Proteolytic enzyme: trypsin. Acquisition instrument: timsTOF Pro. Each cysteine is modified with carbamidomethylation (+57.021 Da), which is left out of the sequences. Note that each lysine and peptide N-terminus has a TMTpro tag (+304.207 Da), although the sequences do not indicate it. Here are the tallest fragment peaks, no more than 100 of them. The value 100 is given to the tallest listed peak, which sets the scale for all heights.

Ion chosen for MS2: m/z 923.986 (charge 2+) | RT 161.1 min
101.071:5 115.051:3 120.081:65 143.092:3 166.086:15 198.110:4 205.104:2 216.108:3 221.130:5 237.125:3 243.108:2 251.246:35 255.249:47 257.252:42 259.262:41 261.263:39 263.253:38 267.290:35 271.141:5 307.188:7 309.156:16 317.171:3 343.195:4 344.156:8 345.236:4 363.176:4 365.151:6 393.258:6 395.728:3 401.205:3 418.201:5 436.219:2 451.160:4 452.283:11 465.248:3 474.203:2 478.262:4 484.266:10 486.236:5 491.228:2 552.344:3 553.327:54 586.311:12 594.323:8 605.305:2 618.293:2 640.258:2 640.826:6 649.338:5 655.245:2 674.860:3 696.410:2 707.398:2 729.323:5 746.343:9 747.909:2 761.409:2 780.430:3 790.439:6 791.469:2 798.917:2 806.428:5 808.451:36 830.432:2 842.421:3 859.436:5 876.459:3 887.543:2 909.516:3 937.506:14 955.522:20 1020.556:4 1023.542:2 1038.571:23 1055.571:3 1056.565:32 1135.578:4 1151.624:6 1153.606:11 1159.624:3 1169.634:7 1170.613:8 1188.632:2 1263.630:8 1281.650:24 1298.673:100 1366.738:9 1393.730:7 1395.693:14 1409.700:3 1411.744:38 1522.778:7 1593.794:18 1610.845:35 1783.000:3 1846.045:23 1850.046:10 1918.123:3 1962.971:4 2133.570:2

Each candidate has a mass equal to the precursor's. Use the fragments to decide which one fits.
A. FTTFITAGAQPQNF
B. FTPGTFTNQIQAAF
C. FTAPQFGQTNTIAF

Result: B, FTPGTFTNQIQAAF.

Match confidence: firm
Peak labels:
  101.07 imm. Q
  120.08 imm. F
  166.09 y1
  237.13 y2
  243.11 int(NQ)
  271.14 int(QAA)
  344.16 int(TNQ)
  436.22 y4
  452.28 b1
  491.23 int(FTNQ)
  553.33 b2
  707.40 b4
  790.44 b5-H2O
  808.45 b5
  937.51 b6-H2O
  955.52 b6
  1038.57 b7-H2O
  1056.57 b7
  1170.61 b8
  1281.65 b9-NH3
  1298.67 b9
  1393.73 b10-H2O
  1395.69 y13
  1411.74 b10
  1522.78 b11-NH3
  1610.85 b12